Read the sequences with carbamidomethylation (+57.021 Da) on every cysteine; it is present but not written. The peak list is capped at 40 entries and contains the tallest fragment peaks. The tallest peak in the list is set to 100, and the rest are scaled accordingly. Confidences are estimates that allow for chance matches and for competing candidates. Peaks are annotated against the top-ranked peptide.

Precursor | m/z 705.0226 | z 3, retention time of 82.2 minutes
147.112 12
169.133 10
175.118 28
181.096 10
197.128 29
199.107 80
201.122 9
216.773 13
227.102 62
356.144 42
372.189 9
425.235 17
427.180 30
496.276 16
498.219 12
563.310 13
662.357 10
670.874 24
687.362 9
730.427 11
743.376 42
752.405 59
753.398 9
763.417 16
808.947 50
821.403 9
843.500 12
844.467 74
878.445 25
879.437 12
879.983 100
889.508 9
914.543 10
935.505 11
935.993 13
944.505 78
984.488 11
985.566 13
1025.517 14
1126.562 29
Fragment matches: 147.112 (y1); 563.310 (y5); 763.417 (y7); 878.445 (y8); 1025.517 (y9); 1126.562 (y10)
Peptide call: GQTQVLCTVTFDSLESSIK
Estimated confidence: 90%
Next best: none
Molecular formula: C90H149N23O33S
Theoretical neutral mass: 2112.0409 Da
Precursor mass error: +2.4 ppm
Share of listed intensity explained: 10%
Protein's organism: Mus musculus
Observed mass: 2112.046 Da
Order not fixed by the main ion series: G1-V9, S13-L14, E15-I18

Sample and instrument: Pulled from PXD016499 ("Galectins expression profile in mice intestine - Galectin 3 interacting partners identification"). Organism: Mus musculus. Sample details: strain: C57BL/6; material: jejunum enterocytes. Proteins were cut into peptides with trypsin. Precursors were fragmented using HCD.